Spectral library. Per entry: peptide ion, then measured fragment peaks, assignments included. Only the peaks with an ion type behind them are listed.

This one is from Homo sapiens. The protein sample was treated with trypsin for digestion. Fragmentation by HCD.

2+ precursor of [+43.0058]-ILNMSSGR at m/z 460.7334
764.37 ... 0.957 (y7)
747.34 ... 0.239 (y7-NH3)
651.29 ... 1.000 (y6)
634.26 ... 0.195 (y6-NH3)
537.24 ... 0.393 (y5)
406.20 ... 0.432 (y4)
384.23 ... 0.073 (b3)
319.17 ... 0.110 (y3)
270.18 ... 0.080 (b2)
228.13 ... 0.192 (int(LN))
Chance of being right: 99%